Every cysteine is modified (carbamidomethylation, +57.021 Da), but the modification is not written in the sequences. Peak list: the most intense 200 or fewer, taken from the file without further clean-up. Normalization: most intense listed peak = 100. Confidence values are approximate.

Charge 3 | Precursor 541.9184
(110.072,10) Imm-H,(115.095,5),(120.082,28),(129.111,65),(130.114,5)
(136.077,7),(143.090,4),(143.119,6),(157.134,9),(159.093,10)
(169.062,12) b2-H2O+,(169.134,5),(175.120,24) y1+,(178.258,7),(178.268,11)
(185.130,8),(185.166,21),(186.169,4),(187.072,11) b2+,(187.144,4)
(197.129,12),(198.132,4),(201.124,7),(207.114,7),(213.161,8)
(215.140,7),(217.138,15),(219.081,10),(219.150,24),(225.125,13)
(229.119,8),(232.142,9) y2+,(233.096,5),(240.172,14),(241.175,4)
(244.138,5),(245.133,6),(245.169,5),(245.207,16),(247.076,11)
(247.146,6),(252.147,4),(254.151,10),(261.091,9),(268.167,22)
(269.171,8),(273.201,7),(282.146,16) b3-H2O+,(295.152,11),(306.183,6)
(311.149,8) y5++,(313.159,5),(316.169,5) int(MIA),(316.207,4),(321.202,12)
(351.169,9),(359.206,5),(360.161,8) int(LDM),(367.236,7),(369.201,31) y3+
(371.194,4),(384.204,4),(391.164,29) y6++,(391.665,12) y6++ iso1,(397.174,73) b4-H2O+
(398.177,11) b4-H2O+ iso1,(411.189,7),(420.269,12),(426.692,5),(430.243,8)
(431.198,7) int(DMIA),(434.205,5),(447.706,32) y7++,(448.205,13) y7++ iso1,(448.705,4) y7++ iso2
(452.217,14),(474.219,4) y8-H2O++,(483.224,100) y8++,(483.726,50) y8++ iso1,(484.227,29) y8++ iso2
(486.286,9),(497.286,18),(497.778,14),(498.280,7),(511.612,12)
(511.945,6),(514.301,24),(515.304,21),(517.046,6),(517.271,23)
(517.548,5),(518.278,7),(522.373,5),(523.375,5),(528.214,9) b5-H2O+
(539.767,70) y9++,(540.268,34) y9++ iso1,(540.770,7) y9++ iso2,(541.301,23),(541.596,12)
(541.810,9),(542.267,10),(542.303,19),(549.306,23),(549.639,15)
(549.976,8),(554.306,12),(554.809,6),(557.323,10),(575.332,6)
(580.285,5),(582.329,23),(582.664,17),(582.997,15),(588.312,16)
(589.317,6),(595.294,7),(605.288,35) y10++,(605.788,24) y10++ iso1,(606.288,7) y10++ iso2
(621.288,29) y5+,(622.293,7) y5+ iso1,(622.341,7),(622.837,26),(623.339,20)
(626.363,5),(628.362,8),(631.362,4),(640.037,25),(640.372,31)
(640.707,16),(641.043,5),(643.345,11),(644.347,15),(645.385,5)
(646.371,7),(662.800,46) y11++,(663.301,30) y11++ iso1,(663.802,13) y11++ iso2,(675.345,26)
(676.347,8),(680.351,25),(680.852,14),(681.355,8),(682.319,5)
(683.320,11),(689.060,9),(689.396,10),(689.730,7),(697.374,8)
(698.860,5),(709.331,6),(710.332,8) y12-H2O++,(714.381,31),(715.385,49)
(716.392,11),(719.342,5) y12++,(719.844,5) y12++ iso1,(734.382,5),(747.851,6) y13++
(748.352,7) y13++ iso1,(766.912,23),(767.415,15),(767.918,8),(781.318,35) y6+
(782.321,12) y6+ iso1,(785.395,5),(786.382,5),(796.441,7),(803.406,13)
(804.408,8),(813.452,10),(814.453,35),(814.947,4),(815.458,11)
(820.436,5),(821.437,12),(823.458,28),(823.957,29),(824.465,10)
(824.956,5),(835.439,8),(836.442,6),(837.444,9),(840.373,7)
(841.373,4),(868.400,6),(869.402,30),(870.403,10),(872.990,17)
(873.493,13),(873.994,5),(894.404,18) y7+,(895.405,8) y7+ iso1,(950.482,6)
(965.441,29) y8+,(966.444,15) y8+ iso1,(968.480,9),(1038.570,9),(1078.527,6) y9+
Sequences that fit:
1. EGLDMIALCHDHGR	99%
Calculated monoisotopic mass: 1622.7293 Da | From protein: GP-PDE domain-containing protein (RHE_PB00132, Q2K255) | Observed mass: 1622.733 Da | Stretches of unproven order: H10-D11

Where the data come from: The biological material was derived from Rhizobium etli CFN 42. Conditions of this sample: strain: CFN42; material: bacteroids from root nodules; setting: symbiosis with Phaseolus vulgaris; time: 18 days post-inoculation. Enzyme: trypsin. Note that the data were acquired on LTQ with HCD fragmentation.